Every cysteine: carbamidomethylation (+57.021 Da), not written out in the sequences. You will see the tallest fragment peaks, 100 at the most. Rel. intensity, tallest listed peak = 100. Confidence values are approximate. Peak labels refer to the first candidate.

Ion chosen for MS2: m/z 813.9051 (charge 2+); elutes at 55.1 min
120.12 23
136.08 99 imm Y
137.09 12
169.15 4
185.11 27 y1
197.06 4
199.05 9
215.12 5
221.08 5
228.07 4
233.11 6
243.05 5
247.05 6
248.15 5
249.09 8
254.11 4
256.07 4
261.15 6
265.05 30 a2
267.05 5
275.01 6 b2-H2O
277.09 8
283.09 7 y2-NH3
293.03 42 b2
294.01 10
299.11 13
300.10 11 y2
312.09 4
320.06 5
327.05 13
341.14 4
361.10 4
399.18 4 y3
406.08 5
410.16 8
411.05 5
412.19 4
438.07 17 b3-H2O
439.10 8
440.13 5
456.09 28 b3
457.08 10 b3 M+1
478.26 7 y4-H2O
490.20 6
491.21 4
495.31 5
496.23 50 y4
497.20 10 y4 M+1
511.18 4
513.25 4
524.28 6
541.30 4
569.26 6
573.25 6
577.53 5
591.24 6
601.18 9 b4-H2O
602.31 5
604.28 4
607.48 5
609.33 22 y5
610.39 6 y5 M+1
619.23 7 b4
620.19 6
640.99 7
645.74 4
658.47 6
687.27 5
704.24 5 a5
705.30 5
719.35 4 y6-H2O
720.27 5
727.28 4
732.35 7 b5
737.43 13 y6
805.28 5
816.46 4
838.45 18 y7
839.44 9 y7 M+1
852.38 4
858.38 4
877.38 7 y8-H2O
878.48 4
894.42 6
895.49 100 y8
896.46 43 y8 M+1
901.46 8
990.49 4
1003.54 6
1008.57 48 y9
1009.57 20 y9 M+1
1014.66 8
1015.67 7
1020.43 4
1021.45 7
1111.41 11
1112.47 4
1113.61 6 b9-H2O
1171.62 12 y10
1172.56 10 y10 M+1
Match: EYYYLGTQLPVDR[+10.0083]
Reliability: 0.99
Elemental formula: C69[13C]6H109N13[15N]4O23 | Bonds covered: 11 of 12 | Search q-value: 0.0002 | Source protein: 1,3-beta-glucan synthase component FKS1 (FKS1, P38631) | Organism: Saccharomyces cerevisiae | Observed mass: 1625.796 Da | Order not fixed by the main ion series: E1-Y2

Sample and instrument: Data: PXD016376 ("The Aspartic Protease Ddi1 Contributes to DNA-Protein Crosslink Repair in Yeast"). Sample: Saccharomyces cerevisiae. The study asks whether the conserved aspartic protease Ddi1 helps repair DNA-protein crosslinks in budding yeast. Chromatin from yeast lacking WSS1 and DDI1, complemented with either wild-type DDI1 or the protease-dead ddi1-D220A and treated with hydroxyurea, was compared by SILAC proteomics. Proteolytic enzyme: trypsin. Fragmentation was carried out by HCD, with Orbitrap Fusion as the instrument. The fragment scans are low resolution (about ±0.5 m/z).